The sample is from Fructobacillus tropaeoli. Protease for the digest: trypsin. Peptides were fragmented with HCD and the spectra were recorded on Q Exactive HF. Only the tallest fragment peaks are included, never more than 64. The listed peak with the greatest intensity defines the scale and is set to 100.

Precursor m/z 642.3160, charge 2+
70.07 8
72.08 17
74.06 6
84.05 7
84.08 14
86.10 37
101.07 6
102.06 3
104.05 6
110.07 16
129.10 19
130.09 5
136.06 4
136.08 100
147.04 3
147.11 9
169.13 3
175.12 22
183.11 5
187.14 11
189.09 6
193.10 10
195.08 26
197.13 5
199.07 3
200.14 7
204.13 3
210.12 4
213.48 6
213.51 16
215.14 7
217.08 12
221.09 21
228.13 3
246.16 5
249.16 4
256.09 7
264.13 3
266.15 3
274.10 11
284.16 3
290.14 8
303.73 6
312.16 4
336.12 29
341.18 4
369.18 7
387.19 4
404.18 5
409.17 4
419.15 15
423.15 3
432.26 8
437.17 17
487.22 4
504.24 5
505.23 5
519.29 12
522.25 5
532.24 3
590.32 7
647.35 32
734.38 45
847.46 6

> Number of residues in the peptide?
13 residues.

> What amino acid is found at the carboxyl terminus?
Arginine, symbol R.

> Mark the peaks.
* 175.12 = y1 +R
* 246.16 = y2 +A
* 432.26 = y4 +SV
* 519.29 = y5 +S
* 590.32 = y6 +A
* 647.35 = y7 +G
* 734.38 = y8 +S
* 847.46 = y9 +L
* 221.09 = b2 +YG
* 336.12 = b3 +D
* 437.17 = b4 +T
* 419.15 = b4-18
* 532.24 = b5-18
* 193.10 = a2
* 409.17 = a4
* 187.14 = internal TL-28
* 189.09 = internal DT-28
* 197.13 = internal TL-18
* 199.07 = internal DT-18
* 215.14 = internal TL
* 217.08 = internal DT
* 387.19 = internal GDTL
* 72.08 = V immonium
* 74.06 = T immonium
* 86.10 = L/I immonium
* 136.08 = Y immonium

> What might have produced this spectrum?
YGDTLSGASSVAR, 0.99

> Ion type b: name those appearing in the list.
b2, b3 and b4.

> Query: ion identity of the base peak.
Ion Y immonium is the peak at m/z 136.08: the immonium ion of tyrosine.

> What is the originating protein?
Rhodanese-related sulfurtransferase (FTRO_0013790, A0A3F3H1D4), residues 93 to 105.